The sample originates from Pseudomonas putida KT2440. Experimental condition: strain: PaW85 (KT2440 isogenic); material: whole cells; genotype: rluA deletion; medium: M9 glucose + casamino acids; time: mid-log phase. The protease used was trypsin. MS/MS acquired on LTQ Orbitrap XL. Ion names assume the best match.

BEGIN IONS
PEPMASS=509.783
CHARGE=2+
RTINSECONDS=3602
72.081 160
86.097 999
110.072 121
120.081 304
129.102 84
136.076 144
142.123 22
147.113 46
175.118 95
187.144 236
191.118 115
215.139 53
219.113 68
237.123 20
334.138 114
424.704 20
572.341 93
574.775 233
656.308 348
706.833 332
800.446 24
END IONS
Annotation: y1 = 147.11; y5 = 572.34; y7 = 800.45; b2 = 219.11; b3 = 334.14; y1-H2O = 129.10; a2 = 191.12; immonium L/I = 86.10; immonium F = 120.08
Top candidate: FADLPAEKK
ID confidence: 95%
PTMs: none | Molecular formula: C47H75N11O14 | Monoisotopic mass: 1017.5495 Da | Share of listed intensity explained: 51% | Protein match: Adenosylhomocysteinase (ahcY, A5WA09) | Organism: Pseudomonas putida | Precursor neutral mass: 1017.551 Da